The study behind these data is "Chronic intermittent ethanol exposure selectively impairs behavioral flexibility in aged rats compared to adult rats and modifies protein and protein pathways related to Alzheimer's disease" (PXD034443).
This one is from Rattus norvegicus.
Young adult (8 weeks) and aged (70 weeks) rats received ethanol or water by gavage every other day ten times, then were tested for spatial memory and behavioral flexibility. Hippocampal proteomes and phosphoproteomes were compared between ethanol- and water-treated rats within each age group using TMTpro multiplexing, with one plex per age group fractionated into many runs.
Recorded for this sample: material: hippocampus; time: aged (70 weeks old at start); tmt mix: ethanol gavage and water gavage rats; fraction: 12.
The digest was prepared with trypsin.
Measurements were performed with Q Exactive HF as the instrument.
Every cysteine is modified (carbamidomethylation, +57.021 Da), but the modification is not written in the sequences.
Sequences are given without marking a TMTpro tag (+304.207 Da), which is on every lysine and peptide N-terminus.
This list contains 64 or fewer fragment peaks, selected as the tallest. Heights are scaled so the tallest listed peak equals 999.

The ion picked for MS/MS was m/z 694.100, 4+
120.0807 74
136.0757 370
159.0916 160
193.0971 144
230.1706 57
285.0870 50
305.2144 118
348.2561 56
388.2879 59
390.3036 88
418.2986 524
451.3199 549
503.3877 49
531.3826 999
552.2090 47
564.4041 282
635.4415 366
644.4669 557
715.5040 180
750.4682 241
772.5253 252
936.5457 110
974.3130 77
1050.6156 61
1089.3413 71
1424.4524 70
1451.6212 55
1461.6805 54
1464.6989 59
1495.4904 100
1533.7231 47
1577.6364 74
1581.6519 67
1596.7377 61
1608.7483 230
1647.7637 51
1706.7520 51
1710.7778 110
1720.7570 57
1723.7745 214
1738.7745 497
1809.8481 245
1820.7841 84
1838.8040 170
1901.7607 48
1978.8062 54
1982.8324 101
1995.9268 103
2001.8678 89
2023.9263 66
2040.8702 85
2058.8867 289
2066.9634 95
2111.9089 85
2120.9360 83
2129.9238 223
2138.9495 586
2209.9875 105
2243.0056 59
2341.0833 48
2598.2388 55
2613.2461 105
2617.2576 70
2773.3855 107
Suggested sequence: no peptide assigned
Observed mass: 2772.371 Da